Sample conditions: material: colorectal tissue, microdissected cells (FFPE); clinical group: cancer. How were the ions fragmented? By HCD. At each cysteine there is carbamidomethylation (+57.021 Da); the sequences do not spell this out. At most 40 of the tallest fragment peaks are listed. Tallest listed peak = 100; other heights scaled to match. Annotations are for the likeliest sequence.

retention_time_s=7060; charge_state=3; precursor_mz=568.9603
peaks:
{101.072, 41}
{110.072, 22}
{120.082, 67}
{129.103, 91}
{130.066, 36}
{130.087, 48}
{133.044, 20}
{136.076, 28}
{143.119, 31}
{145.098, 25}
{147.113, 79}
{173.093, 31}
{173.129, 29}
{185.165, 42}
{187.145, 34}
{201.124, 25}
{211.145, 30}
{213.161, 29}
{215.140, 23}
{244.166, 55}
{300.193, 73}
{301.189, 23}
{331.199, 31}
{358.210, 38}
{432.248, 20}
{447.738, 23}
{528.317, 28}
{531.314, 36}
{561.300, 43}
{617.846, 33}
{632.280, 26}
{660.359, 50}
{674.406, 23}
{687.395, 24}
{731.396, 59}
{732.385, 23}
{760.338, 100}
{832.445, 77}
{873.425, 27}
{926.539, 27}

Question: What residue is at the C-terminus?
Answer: Lysine, K.

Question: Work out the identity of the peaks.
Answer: 760.34 -> b6; 129.10 -> y1-18; 147.11 -> y1; 832.45 -> y8; 731.40 -> y7; 244.17 -> y2; 660.36 -> y6; 130.09 -> y1-17; 101.07 -> Imm-Q; 531.31 -> y5; 331.20 -> y3; 873.43 -> b7; 632.28 -> b5; 432.25 -> y4

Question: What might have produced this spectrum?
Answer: SRDWSQITAEVTSPK, probability 0.99

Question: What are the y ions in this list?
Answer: y1, y2, y3, y4, y5, y6, y7 and y8.

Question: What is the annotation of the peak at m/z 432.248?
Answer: The peak at m/z 432.248 is assigned to y4, which represents the last 4 residues (TSPK), charge 1+.

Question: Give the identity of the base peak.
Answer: The signal at m/z 760.338 is annotated b6: the first 6 residues (SRDWSQ), charge 1+.